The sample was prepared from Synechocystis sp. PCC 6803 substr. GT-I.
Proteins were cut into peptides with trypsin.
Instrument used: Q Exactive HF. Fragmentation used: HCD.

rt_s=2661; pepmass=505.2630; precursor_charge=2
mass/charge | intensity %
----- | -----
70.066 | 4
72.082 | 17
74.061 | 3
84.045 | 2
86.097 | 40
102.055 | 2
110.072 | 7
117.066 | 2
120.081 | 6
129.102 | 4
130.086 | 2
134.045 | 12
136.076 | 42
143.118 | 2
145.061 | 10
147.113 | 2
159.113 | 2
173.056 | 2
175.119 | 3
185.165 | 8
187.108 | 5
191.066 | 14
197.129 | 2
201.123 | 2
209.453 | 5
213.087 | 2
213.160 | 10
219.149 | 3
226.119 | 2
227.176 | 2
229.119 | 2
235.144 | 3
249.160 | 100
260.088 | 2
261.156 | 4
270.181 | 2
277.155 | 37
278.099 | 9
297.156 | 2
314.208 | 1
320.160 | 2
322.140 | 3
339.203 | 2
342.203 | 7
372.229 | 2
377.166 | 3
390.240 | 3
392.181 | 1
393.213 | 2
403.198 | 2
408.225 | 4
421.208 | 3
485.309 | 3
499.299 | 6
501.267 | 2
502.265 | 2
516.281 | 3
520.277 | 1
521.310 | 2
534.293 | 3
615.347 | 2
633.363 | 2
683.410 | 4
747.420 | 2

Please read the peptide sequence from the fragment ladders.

The precursor sits at m/z 505.2630 with charge 2+, so the neutral mass is 1008.511 Da.

y series | from C-terminus | start H2O + H+ (19.018):
y1 134.045: +115.027 = D
y2 191.066: +57.021 = G
y3 278.099: +87.033 = S
y4 377.166: +99.067 = V
Subtracting the last y ion from MH+: 632.35 = a gap of unknown composition

b ions: N-terminus first, starting mass one proton (1.007):
b2 213.160: +212.153 = maybe L/I + V; order not shown
b3 314.208: +101.048 = T
b5 534.293: +220.085 = maybe G + Y; order not shown
b6 633.363: +99.070 = V

That gives <212.153>T<220.085>VVSGD; these steps do not settle the rest.

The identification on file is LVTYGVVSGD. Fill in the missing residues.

The gap of 212.153 is LV, calculated 212.152.
The gap of 220.085 is YG, calculated 220.085.
The peptide's calculated mass is 1008.513 Da.

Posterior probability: 0.99
Identified fragments: 136.076 -> imm(Y), 86.097 -> imm(L/I), 72.082 -> imm(V), 191.066 -> y2, 134.045 -> y1, 213.160 -> b2, 278.099 -> y3, 185.165 -> a2, 377.166 -> y4, 516.281 -> b5-18, 322.140 -> int. TYG, 74.061 -> imm(T), 421.208 -> int. VTYG, 534.293 -> b5, 615.347 -> b6-18, 633.363 -> b6, 173.056 -> y2-18, 320.160 -> int. YGV, 260.088 -> y3-18, 314.208 -> b3